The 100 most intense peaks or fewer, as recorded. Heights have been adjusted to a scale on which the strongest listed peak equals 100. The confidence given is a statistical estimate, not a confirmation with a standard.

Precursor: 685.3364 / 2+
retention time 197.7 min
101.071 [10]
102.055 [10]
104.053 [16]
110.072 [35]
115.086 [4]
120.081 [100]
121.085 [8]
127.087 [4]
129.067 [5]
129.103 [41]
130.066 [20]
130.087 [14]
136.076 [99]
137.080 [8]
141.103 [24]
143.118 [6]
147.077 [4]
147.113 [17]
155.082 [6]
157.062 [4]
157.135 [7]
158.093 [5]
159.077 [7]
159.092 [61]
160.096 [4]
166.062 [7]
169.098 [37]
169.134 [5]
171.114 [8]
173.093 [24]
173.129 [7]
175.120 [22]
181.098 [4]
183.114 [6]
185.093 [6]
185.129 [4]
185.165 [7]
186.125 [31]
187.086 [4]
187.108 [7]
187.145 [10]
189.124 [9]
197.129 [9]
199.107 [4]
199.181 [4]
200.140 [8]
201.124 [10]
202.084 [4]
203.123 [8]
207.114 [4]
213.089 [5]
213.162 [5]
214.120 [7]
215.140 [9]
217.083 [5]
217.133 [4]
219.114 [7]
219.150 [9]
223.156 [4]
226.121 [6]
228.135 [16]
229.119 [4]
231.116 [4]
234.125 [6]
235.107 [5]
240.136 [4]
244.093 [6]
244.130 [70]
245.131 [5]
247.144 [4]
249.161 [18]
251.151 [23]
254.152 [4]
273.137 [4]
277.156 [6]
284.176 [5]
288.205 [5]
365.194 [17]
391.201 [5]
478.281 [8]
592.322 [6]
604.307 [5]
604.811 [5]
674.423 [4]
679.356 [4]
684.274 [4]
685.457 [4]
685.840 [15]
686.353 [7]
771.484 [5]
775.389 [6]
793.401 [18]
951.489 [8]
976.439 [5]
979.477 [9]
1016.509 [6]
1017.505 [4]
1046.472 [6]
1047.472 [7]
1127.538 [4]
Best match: LHNLNSNWFPAG
ID confidence: 99%
Calculated mass: 1368.6575 Da; Error: +0.6 ppm; Observed mass: 1368.658 Da
Ions assigned: 120.081 = F immonium, 244.130 = y3, 159.092 = W immonium, 110.072 = H immonium, 251.151 = b2, 793.401 = b7, 365.194 = b3, 979.477 = b8, 951.489 = a8, 478.281 = b4, 121.085 = F immonium isotope, 226.121 = y3-H2O, 775.389 = b7-H2O, 592.322 = b5, 129.067 = y2-H2O, 245.131 = y3 isotope, 391.201 = y4, 223.156 = a2, 679.356 = b6, 147.077 = y2, 160.096 = W immonium isotope

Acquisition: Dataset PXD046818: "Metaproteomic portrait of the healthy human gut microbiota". Recorded for this sample: organism: human gut metagenome; material: feces; clinical group: healthy. Proteolysis was carried out with trypsin. Mass spectrometer orbitrap, fragmentation HCD.